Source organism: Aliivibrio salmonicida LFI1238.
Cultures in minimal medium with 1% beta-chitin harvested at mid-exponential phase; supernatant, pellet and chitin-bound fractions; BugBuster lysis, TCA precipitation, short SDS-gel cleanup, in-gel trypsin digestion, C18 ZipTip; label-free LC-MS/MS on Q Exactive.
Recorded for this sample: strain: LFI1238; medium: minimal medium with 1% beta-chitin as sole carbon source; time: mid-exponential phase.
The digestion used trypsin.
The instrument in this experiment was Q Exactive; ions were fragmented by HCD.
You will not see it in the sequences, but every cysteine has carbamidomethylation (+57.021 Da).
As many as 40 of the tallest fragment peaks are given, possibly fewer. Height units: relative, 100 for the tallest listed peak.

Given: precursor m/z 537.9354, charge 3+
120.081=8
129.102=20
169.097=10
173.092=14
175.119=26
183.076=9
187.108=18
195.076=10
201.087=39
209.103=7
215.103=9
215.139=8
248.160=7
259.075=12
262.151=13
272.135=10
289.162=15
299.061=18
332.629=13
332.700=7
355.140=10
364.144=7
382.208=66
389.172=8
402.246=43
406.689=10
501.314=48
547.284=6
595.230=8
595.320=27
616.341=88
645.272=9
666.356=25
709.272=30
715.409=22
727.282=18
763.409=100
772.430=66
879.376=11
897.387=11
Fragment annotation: 175.12 y1 +R; 289.16 y2 +N; 402.25 y3 +L; 501.31 y4 +V; 616.34 y5 +D; 715.41 y6 +V; 772.43 y7 +G; 727.28 b6; 364.14 b6^2; 897.39 b8 +IG; 272.14 y2-17; 259.08 b2-18; 595.23 b5-18; 709.27 b6-18; 355.14 b6-18^2; 879.38 b8-18; 187.11 int VD-28; 209.10 int AH; 215.10 int VD
First choice: EM[+15.9949]AHQNIGVDVLNR
ID confidence: secure
PTMs: oxidation on M2; Formula: C66H110N22O23S; Theoretical neutral mass: 1610.7835 Da; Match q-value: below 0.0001; Protein match: Translation initiation factor IF-3 (infC, B6EN33); Species: Aliivibrio salmonicida; Observed mass: 1610.784 Da; Order taken from the database: E1-N6